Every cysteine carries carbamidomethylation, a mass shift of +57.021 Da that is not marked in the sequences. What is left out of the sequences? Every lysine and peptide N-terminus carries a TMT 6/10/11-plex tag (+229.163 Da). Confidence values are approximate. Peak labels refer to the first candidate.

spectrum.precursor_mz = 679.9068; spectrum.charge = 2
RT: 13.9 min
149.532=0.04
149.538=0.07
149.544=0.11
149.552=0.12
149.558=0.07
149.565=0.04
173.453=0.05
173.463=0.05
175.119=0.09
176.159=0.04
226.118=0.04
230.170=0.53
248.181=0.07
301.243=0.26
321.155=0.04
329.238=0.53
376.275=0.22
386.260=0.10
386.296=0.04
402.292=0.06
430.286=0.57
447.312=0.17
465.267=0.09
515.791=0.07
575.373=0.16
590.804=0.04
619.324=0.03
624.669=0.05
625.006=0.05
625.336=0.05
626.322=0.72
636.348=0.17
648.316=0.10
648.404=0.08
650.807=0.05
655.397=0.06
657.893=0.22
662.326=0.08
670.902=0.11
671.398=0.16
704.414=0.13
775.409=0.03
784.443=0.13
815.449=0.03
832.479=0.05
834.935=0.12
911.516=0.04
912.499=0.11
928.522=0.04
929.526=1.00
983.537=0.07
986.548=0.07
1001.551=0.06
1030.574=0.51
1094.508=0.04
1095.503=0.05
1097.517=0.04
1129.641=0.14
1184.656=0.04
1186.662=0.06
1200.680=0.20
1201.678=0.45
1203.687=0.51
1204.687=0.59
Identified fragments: 376.275 y1 +K; 447.312 y2 +A; 575.373 y3 +Q; 704.414 y4 +E; 832.479 y5 +Q; 929.526 y6 +P; 465.267 y6++; 1030.574 y7 +T; 515.791 y7++; 329.238 b1 +V; 430.286 b2 +T; 655.397 b4 +PQ; 784.443 b5 +E; 912.499 b6 +Q; 983.537 b7 +A; 815.449 y5-NH3; 911.516 y6-H2O; 301.243 a1; 402.292 a2; 670.902 prec-H2O++; 671.398 prec-NH3++; 226.118 internal PQ; 230.170 whole tag
Candidate sequences:
1. VTPQEQAK 0.99
Modifications: only the fixed ones
Calculated mass: 1357.7971 Da
Precursor mass error: +1.4 ppm
Share of listed intensity explained: 50%
Bonds covered: 7 of 7
Source protein: Protein SPMIP9 (SPMIP9, Q96LM6)
Protein's organism: Homo sapiens
Stretches of unproven order: none

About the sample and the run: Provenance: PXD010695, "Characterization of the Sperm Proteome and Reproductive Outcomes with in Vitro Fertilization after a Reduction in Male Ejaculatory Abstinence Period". The sample under study is from Homo sapiens. The sample: material: sperm from semen; clinical group: normal. The peptides come from proteins digested with trypsin. How were the spectra acquired? On Orbitrap Fusion, using HCD.